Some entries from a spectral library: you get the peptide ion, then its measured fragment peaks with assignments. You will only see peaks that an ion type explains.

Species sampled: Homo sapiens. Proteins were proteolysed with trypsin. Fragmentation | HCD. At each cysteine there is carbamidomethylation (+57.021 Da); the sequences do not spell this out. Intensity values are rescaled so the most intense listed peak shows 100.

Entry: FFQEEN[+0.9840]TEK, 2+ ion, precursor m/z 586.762
101.071 7 Imm-Q
102.055 10 Imm-E
120.081 100 Imm-F
129.102 11 y1-H2O
130.086 5 y1-NH3
147.113 11 y1
189.088 3 internal N[+0.9840]T-CO
199.071 3 internal N[+0.9840]T-H2O
203.103 1 internal TE-CO
213.087 8 internal TE-H2O
217.082 5 internal N[+0.9840]T
227.066 1 internal EN[+0.9840]-H2O
230.113 4 internal QE-CO
231.096 4 internal TE
240.098 2 internal QE-H2O
241.082 7 internal EE-H2O
245.077 4 internal EN[+0.9840]
258.109 2 internal QE
258.145 8 y2-H2O
259.091 4 internal EE
267.149 33 a2
295.144 4 b2
328.113 5 internal EN[+0.9840]T-H2O
346.124 6 internal EN[+0.9840]T
377.202 20 y3
430.684 3 y7-H2O^2
492.230 16 y4
603.264 4 y5-H2O
621.272 8 y5
732.306 5 y6-H2O
750.311 9 y6
860.361 5 y7-H2O
861.347 14 y7-NH3
878.370 6 y7
1025.440 4 y8
Confidence: almost certain

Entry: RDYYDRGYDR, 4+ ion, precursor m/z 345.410
112.087 4 Imm-R-NH3
136.076 100 Imm-Y
157.108 1 y1-H2O
158.093 2 y1-NH3
175.119 18 y1
209.099 1 b3-H2O^2
244.137 1 a2
254.125 2 b2-H2O
255.108 6 b2-NH3
272.135 57 b2
290.146 3 y2
325.156 2 y5-NH3^2
333.670 20 y5^2
382.178 1 y6-H2O^2
382.671 4 y6-NH3^2
391.183 61 y6^2
407.204 11 a3
417.189 3 b3-H2O
435.199 29 b3
453.208 1 y3
463.709 1 b7^2
472.715 35 y7^2
492.219 4 y4-H2O
510.230 10 y4
649.304 1 y5-NH3
764.334 3 y6-NH3
Confidence: almost certain

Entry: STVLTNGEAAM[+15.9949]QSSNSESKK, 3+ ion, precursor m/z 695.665
129.102 35 y1-H2O
147.112 9 y1
161.092 43 a2
171.076 27 b2-H2O
189.087 22 b2
270.145 100 b3-H2O
275.208 17 y2
288.155 14 b3
301.114 16 internal NGE
314.207 8 internal TVL
362.240 16 y3
372.150 9 internal NGEA
383.229 8 b4-H2O
578.315 9 y5
692.360 13 y6
779.392 25 y7
834.370 12 y16-NH3^2
842.874 34 y16^2
866.420 39 y8
977.459 9 y9-NH3
994.485 26 y9
1141.518 15 y10
1148.559 18 y11-CH4SO
1212.566 20 y11
1219.592 14 y12-CH4SO
1220.599 14 y12-CH4SO isotope
1283.599 15 y12
Confidence: almost certain

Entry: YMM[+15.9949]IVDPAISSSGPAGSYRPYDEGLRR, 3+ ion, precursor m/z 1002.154
136.076 7 Imm-Y
175.119 13 y1
233.132 6 internal M[+15.9949]I-CO
261.126 4 internal M[+15.9949]I
267.116 10 a2
283.141 3 internal GPAG
295.111 6 b2
315.687 11 y5^2
360.195 3 internal M[+15.9949]IV
378.148 5 b3-CH4SO
392.170 2 internal MM[+15.9949]I
442.147 38 b3
475.222 8 internal M[+15.9949]IVD
491.235 3 b4-CH4SO
501.329 3 y4
503.262 3 y8^2
527.238 5 a4
555.230 17 b4
590.305 2 b5-CH4SO
626.304 5 a5
630.370 14 y5
654.300 8 b5
705.329 7 b6-CH4SO
769.326 20 b6
847.422 2 y15^2
890.941 2 y16^2
904.110 5 y25^3
904.448 10 y25^3 isotope
934.461 3 y17^2
977.973 9 y18^2
980.823 24 p-CH4SO^3
1034.516 4 y19^2
1070.026 2 y20^2
1109.552 19 y21-H2O^2
1110.054 30 y21-NH3^2
1118.560 100 y21^2
1167.070 6 y22-H2O^2
1167.562 10 y22-NH3^2
1176.074 24 y22^2
1216.606 4 y23-H2O^2
1225.613 18 y23^2
1273.632 2 y24-NH3^2
Confidence: highly likely

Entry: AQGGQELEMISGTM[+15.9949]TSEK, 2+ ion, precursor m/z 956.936
101.071 11 Imm-Q
102.055 4 Imm-E
129.102 9 y1-H2O
130.086 8 y1-NH3
147.113 10 y1
183.076 26 b2-NH3
186.087 11 internal QG
200.103 49 b2
240.097 4 b3-NH3
243.109 22 internal QGG
257.123 16 b3
258.108 11 internal QE
276.155 4 y2
314.145 9 b4
363.184 17 y3
372.151 14 internal GGQE
425.175 18 b5-NH3
442.207 12 b5
464.234 21 y4
485.231 14 y9^2
553.237 9 b6-H2O
554.219 12 b6-NH3
571.248 21 b6
611.269 13 y5
656.333 4 a7
666.309 4 b7-H2O
667.304 4 b7-NH3
684.329 8 b7
705.343 19 y7-CH4SO
769.339 41 y7
792.371 60 y8-CH4SO
796.342 4 b8-NH3
813.368 11 b8
838.352 7 y8-H2O
856.369 100 y8
905.457 26 y9-CH4SO
926.405 4 b9-H2O
927.396 5 b9-NH3
944.404 11 b9
969.453 54 y9
1036.501 26 y10-CH4SO
1057.491 4 b10
1100.494 60 y10
1165.531 26 y11-CH4SO
1211.516 10 y11-H2O
1229.535 55 y11
1278.620 21 y12-CH4SO
1324.610 4 y12-H2O
1342.613 28 y12
1471.644 18 y13
1649.758 4 y16-CH4SO
Confidence: almost certain